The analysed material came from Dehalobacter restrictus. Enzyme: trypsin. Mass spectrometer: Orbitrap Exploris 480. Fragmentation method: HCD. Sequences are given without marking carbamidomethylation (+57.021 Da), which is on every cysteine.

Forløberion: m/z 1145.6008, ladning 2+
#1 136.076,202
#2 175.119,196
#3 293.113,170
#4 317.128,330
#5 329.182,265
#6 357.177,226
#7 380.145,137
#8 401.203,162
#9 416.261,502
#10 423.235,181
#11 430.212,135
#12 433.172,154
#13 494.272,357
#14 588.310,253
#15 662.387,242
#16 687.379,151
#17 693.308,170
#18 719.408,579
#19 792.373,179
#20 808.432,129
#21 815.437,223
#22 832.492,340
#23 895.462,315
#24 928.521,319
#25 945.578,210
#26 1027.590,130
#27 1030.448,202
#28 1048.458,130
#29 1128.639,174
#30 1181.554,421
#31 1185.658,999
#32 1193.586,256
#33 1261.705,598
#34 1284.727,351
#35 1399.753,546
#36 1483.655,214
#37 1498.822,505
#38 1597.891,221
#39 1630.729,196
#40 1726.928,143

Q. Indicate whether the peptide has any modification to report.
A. No modification to report.

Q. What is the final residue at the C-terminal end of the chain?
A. R (arginine).

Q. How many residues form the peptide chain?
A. 22 amino acid residues.

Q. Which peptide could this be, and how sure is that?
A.
  YESALEVVDVGTVIQVGDGIAR (confident)

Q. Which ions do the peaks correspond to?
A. 175.12 y1, 416.26 y4, 588.31 y6, 687.38 y7, 815.44 y8, 928.52 y9, 1027.59 y10, 1128.64 y11, 1185.66 y12, 1284.73 y13, 1399.75 y14, 1498.82 y15, 1597.89 y16, 1726.93 y17, 293.11 b2, 380.15 b3, 693.31 b6, 792.37 b7, 433.17 b4-H2O, 357.18 int(DGIA), 401.20 int(ESAL), 136.08 Y immonium

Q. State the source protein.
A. ATP synthase subunit alpha (atpA, A0A857DK31), residues 19 to 40.